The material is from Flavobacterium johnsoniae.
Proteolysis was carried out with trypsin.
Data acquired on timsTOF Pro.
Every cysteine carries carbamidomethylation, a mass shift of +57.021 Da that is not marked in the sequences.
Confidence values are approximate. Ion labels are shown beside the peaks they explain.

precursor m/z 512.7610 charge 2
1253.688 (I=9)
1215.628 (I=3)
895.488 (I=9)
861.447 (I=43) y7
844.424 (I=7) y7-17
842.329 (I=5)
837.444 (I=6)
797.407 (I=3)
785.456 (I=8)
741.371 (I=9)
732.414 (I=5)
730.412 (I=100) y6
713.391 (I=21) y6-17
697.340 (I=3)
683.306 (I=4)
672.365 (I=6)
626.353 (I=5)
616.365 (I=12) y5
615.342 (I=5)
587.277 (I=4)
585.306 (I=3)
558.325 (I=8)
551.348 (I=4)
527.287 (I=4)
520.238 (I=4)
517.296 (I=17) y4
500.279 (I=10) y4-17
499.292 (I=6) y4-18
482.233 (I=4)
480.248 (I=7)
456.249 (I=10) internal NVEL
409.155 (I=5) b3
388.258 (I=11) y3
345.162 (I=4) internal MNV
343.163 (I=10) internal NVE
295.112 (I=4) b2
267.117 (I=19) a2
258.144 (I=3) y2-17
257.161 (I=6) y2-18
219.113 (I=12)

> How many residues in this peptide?
The peptide is 8 residues long.

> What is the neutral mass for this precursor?
It is 1023.507 Da, since (m/z − 1.00728) × 2 gives that value.

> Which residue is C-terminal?
That is lysine (K).

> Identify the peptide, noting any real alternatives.
YMNVELQK (confidence 0.99)

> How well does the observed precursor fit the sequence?
theoretical_mz=512.7602; error=+1.5 ppm.

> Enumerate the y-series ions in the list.
y3, y4, y5, y6 and y7.

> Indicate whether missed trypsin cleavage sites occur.
No missed cleavages.